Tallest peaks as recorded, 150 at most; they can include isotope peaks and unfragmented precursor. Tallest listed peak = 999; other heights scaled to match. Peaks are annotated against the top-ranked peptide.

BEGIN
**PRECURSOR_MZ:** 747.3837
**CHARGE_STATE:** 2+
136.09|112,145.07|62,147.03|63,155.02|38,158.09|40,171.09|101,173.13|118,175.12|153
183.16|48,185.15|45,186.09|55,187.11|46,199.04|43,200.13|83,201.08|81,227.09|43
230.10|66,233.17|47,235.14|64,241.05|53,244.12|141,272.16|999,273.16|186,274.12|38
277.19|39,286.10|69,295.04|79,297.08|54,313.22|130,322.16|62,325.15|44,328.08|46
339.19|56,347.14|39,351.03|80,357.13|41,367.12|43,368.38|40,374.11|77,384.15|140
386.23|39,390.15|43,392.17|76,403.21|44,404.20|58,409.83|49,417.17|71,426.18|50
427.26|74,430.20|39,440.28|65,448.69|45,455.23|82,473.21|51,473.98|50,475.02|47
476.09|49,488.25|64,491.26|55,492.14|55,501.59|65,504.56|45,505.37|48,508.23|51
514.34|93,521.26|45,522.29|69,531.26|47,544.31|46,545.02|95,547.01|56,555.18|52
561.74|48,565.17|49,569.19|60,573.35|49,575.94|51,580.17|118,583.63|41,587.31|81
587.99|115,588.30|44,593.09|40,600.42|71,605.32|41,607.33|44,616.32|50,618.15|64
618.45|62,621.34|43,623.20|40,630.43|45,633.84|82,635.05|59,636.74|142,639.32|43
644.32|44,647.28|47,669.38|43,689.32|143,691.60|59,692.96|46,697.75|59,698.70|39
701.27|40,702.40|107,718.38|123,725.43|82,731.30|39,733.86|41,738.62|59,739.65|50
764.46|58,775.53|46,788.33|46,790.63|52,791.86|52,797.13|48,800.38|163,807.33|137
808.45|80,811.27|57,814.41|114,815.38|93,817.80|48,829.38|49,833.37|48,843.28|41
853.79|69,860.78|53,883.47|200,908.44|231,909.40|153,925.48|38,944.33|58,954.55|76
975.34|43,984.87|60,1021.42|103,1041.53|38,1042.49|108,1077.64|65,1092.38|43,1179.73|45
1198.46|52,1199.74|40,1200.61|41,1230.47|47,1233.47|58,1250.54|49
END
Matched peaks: y1 +R 175.12, y2 +P 272.16, y4 +TD 488.25, y5 +V 587.31, y7 +GY 807.33, y8 +T 908.44, y9 +L 1021.42, y12 +ASA 1250.54, b2 +TA 173.13, b3 +A 244.12, b6 +ASA 473.21, y1-NH3 158.09, b2-H2O 155.02, b4-H2O 297.08, b5-H2O 384.15, b6-H2O 455.23, b8-H2O 669.38, a2 145.07, immonium Y 136.09, y7 M+1 808.45, y8 M+1 909.40
Suggested sequence: TAAASALTGYVTDPR (prob. 99%)
Modified residues: none
Chemical formula: C64H104N18O23
Error: +0.5 ppm
Bonds covered: 9 of 14
Taxon: Trichodesmium erythraeum
Neutral mass: 1492.753 Da
Stretches of unproven order: T1-A2, A4-A6, G9-Y10, T12-D13

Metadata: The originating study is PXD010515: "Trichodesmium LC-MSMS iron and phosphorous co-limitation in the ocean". The sample analysed here came from Trichodesmium erythraeum IMS101. The peptides come from proteins digested with trypsin. Mass spectrometer used: Orbitrap Fusion. The fragment scans are low resolution (about ±0.5 m/z).